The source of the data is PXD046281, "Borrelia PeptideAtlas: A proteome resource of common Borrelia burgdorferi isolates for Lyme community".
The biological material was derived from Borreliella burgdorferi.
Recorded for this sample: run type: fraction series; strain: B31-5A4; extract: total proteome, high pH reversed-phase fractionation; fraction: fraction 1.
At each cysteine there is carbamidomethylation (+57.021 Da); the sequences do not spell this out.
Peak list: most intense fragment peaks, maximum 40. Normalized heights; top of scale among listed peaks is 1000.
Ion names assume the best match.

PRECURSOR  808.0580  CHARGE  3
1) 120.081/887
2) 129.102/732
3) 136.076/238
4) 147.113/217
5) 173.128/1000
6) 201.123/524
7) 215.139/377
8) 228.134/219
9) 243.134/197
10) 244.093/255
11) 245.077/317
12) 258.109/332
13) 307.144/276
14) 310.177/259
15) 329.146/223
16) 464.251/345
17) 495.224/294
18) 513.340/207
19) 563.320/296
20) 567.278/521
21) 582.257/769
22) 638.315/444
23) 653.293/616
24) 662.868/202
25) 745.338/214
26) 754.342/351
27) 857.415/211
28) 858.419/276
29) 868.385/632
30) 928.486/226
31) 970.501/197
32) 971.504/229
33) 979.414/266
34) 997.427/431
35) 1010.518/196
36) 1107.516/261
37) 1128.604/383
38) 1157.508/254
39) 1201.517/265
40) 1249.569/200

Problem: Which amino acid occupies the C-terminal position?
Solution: Lysine [K].

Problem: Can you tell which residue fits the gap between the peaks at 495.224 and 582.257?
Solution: The peaks are 87.033 apart, matching serine (S) with residue mass 87.032.

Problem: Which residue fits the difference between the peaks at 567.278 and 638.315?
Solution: The match is alanine (A): gap 71.037, residue mass 71.037.

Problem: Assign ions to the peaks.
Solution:
y1	147.113
y2	307.144
y4	495.224
y5	582.257
y6	653.293
y7	754.342
y8	868.385
y9	997.427
y11	1201.517
b3	310.177
b5	567.278
b6	638.315
y1-H2O	129.102
y9-H2O	979.414
internal VQ	228.134
internal EN	244.093
internal QE	258.109
internal QEA	329.146
immonium F	120.081

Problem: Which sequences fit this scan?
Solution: [-17.0265]-QVVQEALKGGIDGFENTASSTCK, 99%

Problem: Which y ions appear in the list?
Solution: y1, y2, y4, y5, y6, y7, y8, y9 and y11.

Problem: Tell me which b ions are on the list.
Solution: b3, b5 and b6.